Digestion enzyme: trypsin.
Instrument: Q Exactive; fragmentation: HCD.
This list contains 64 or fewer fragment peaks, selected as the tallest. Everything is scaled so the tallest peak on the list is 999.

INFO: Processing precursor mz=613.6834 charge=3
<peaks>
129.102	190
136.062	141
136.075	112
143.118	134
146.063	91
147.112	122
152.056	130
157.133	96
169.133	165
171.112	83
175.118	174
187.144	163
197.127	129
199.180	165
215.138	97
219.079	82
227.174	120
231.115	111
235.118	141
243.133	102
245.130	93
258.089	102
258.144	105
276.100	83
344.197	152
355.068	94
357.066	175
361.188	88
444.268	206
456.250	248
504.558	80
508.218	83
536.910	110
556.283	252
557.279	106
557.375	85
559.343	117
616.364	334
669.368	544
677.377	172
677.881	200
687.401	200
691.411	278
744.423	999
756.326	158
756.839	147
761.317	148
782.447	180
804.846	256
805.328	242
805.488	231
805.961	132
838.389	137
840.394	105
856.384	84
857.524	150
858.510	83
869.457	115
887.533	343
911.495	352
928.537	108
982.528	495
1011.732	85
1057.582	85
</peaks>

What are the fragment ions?
129.102 y1-H2O
147.112 y1
456.250 b8^2
556.283 b5
559.343 y5
616.364 y6
669.368 b6
687.401 y7
744.423 y8
782.447 b7
911.495 b8
928.537 y10
982.528 b9
1057.582 y11

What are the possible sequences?
- AREAQILEALGAGPTTIK (prob. 99%)